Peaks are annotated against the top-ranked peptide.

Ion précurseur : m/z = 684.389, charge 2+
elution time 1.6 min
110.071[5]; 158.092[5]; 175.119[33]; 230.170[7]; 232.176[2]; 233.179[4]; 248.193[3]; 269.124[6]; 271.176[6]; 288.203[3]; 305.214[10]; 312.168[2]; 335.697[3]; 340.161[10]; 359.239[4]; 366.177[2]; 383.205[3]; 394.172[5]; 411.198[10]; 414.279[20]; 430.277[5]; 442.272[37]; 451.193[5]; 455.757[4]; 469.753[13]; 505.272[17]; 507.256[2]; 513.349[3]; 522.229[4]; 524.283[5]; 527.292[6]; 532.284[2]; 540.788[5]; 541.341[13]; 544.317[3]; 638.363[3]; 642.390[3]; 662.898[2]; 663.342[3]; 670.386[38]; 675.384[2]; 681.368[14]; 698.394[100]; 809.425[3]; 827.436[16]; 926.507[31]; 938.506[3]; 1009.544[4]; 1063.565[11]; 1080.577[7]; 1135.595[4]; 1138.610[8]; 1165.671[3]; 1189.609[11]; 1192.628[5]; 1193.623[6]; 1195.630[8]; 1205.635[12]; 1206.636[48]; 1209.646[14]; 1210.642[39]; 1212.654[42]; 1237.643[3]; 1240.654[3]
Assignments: y1 (175.119), y2 (288.203), y3 (359.239), y4 (430.277), y5 (544.317), y7 (698.394), y8 (827.436), y9 (926.507), b1 (442.272), b2 (541.341), b3 (670.386), b6 (938.506), b6++ (469.753), b7 (1009.544), b7++ (505.272), b8 (1080.577), b8++ (540.788), y1-NH3 (158.092), y2-NH3 (271.176), y5-NH3 (527.292), y7-NH3 (681.368), y8-H2O (809.425), b8-NH3++ (532.284), a1 (414.279), a2 (513.349), a3 (642.390), parent-H2O++ (675.384), internal PGN (269.124), internal PGNA (340.161), internal PGNAA (411.198), internal PGNAAI (524.283), imm. H (110.071), tag ion (305.214)
Best match: (tmtpro)-HVEPGNAAIR
Confidence: 99%
Modifications: a TMTpro tag on the N-terminus
Calculated monoisotopic mass: 1366.7642 Da
Share of listed intensity explained: 62%
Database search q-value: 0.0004
Organism: Homo sapiens
Observed mass: 1366.763 Da
Residues the ladder does not order: P4-G5

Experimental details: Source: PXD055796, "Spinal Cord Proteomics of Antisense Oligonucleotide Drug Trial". The sample under study is from Homo sapiens. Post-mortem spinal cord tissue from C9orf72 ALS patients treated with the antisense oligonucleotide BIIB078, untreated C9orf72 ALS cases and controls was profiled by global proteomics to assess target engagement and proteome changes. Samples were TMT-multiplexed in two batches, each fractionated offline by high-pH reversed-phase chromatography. The digestion used trypsin. Spectra were recorded on Orbitrap Astral using HCD fragmentation.